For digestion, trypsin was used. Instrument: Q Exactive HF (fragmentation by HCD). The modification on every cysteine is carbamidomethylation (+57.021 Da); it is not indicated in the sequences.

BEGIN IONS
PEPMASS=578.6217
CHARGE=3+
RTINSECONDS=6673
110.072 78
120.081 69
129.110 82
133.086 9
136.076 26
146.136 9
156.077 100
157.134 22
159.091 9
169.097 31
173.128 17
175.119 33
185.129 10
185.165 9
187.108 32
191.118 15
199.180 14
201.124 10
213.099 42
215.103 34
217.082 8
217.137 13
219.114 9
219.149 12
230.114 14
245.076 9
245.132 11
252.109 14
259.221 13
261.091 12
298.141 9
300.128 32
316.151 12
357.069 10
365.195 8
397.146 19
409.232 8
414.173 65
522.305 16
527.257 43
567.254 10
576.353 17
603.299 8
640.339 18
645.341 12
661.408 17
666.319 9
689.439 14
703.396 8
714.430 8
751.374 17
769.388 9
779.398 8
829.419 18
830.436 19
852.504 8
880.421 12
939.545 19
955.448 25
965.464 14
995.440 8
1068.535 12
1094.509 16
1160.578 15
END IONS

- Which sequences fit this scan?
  {"VDTVNHLADELINSGH": "99%"}

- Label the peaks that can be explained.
  y(1) 156.077 | y(2) 213.099 | y(3) 300.128 | y(4) 414.173 | y(5) 527.257 | y(6) 640.339 | y(7) 769.388 | y(9) 955.448 | y(10) 1068.535 | y(11)^2+ 603.299 | b(2) 215.103 | b(3) 316.151 | b(6) 666.319 | b(7) 779.398 | b(9) 965.464 | b(10) 1094.509 | y(4)-NH3 397.146 | y(7)-H2O 751.374 | b(3)-H2O 298.141 | a(2) 187.108 | int(LA-CO) 157.134 | int(TV-CO) 173.128 | int(LA) 185.129 | int(TV) 201.124 | int(DT) 217.082 | int(DE) 245.076 | int(NH) 252.109 | int(NHL) 365.195 | H immonium 110.072